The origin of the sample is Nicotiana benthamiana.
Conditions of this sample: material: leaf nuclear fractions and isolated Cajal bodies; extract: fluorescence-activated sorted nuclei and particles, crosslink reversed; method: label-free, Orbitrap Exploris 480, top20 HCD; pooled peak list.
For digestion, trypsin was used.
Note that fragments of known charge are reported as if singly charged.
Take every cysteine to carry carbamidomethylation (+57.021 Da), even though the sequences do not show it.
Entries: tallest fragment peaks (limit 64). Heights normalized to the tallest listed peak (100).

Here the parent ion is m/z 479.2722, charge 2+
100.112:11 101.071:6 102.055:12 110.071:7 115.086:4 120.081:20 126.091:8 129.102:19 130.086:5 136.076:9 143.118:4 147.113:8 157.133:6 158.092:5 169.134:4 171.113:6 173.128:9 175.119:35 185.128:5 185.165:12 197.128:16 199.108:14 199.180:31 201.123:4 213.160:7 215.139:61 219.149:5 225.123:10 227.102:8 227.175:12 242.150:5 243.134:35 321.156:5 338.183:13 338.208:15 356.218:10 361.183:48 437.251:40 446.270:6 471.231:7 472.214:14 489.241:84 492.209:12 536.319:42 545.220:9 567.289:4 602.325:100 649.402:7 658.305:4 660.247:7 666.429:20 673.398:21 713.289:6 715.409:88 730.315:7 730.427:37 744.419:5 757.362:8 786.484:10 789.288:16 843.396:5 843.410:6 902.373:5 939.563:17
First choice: ELLLQGER (prob. 0.99)
Elemental formula: C41H72N12O14
Monoisotopic mass: 956.5291 Da
Precursor neutral mass: 956.530 Da
What each peak is:
101.071 → Q immonium
102.055 → a1
158.092 → y1-NH3
175.119 → y1
199.180 → internal LL-CO
215.139 → a2
225.123 → b2-H2O
227.175 → internal LL
242.150 → internal LQ
243.134 → b2
338.208 → b3-H2O
356.218 → b3
361.183 → y3
471.231 → y4-H2O
472.214 → y4-NH3
489.241 → y4
602.325 → y5
715.409 → y6